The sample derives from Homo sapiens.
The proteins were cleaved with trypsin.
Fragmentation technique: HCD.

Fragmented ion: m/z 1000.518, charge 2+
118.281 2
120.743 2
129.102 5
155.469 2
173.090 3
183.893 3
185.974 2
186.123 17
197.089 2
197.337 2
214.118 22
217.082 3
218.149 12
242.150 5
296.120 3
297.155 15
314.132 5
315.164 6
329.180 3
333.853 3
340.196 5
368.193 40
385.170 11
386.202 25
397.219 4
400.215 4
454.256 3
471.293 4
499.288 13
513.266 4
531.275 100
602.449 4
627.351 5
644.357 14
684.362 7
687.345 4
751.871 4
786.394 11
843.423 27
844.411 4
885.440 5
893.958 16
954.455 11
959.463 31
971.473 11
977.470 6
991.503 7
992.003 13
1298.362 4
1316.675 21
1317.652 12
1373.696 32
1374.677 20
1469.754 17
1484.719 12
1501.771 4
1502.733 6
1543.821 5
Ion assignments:
y2 +AK: 218.15
y5 +PSE: 531.28
y6 +I: 644.36
y8 +WM[+15.9949]: 977.47
y12: 1316.68
y13 +G: 1373.70
y13++: 687.35
y14 +Q: 1501.77
y16++ +AI: 843.42
y17++ +T: 893.96
b2 +NV: 214.12
b3 +T: 315.16
b4 +A: 386.20
b5 +I: 499.29
b6 +Q: 627.35
b7 +G: 684.36
b14: 1469.75
y1-H2O: 129.10
y3-H2O: 329.18
y5-H2O: 513.27
y8-H2O: 959.46
y14-NH3: 1484.72
y17-NH3++: 885.44
b2-NH3: 197.09
b3-H2O: 297.16
b4-H2O: 368.19
a2: 186.12
a5: 471.29
p-H2O++: 991.50
p-NH3++: 992.00
int(TA): 173.09
int(SE): 217.08
int(IQ): 242.15
int(PSE-H2O): 296.12
int(PSE): 314.13
int(PGGK): 340.20
int(PSEA): 385.17
Plausible peptides:
  NVTAIQGPGGKWM[+15.9949]IPSEAK 0.99
Modifications: oxidation on M13
Molecular formula: C88H142N24O27S
Matched intensity: 82%
Source protein: Isocitrate dehydrogenase [NAD] subunit alpha, mitochondrial (IDH3A, P50213)
Location: 67-85
Protein's organism: Homo sapiens
Residues whose order the peaks leave open: N1-V2, P8-K11, W12-M13, P15-E17, A18-K19